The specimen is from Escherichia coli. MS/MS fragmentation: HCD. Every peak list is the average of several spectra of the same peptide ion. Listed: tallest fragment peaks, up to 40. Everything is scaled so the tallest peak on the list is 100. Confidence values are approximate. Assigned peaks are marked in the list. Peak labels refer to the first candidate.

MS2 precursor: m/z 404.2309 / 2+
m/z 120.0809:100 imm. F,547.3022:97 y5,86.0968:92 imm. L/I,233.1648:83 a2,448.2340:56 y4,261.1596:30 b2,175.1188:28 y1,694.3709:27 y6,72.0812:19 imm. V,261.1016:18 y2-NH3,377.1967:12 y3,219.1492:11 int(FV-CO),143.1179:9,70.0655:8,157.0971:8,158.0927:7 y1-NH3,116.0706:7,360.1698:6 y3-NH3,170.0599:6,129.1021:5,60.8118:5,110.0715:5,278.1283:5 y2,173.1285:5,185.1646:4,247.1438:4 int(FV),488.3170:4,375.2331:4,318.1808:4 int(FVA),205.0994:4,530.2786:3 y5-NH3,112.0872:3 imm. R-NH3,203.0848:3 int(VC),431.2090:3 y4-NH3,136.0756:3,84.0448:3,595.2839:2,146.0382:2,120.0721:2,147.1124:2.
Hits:
1. LFVAVCR | very high
Modified residues: none | Elemental formula: C37H62N10O8S | Bonds covered: 6 of 6 | From protein: Macrodomain Ori protein (maoP, P0ADN2) | Location: 59-65 | Taxon: Escherichia coli